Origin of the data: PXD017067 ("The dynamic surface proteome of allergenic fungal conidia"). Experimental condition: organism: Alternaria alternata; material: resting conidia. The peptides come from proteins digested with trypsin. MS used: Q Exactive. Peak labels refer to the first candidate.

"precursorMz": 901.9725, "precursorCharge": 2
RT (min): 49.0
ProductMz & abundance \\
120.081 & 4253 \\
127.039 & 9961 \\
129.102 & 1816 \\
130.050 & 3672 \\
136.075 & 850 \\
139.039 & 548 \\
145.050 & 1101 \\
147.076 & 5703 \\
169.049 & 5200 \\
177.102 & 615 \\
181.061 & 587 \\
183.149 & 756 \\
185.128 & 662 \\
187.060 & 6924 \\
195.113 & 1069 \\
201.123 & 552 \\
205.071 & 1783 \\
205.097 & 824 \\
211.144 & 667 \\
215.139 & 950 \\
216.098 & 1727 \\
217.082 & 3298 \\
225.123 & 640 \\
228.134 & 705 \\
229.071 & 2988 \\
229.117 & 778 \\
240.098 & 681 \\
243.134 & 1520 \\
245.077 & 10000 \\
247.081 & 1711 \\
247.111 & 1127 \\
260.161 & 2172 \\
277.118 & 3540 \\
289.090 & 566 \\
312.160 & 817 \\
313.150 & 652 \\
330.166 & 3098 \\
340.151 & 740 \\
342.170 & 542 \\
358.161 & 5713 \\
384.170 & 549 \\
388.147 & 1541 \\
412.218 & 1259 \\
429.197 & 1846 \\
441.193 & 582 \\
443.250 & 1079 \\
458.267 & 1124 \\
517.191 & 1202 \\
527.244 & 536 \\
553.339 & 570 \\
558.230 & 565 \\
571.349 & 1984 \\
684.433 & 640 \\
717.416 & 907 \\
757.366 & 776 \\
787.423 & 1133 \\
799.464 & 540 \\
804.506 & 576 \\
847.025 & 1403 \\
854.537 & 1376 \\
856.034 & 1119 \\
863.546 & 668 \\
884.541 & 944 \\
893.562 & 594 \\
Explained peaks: 147.076 (y(1)+ +Q), 260.161 (y(2)+ +I), 717.416 (y(6)+), 245.077 (b(2)+ +DE), 358.161 (b(3)+ +L), 429.197 (b(4)+ +A), 757.366 (b(7)+ +SQL), 130.050 (y(1)-NH3+), 243.134 (y(2)-NH3+), 340.151 (b(3)-H2O+), 217.082 (a(2)+), 330.166 (a(3)+), 443.250 (int LTDL)
Potential peptides:
1. DELASQLTDLKSELIQ (0.80)
Observed mass: 1801.930 Da